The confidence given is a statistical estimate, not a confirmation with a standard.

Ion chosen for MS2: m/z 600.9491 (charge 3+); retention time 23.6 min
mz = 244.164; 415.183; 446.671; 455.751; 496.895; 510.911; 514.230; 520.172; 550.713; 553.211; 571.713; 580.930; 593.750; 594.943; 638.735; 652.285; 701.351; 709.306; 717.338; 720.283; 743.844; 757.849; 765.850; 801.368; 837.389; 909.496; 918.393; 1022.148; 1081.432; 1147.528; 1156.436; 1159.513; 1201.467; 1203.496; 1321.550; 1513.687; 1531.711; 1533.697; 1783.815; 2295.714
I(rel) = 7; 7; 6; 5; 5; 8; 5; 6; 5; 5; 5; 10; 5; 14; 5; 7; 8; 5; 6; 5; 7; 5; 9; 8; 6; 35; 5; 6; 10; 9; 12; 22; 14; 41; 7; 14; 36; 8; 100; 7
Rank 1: QAAPIETQPQEIPTPK with an iron(III) ion in place of three protons (+52.911 Da); the site is not settled
Match confidence: 40%
Runners-up: another sequence or form, 60%
Interpreted peaks:
909.496,y(8)
594.943,parent-18^3
765.850,y(13)^2
801.368,y(14)^2
244.164,y(2)

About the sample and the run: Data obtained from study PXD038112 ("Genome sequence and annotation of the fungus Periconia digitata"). The biological source of the sample is Periconia digitata. Recorded for this sample: strain: Y3 (CNCM I-4278); material: mycelium. The enzyme used for digestion was trypsin. The measurements were made on timsTOF Pro.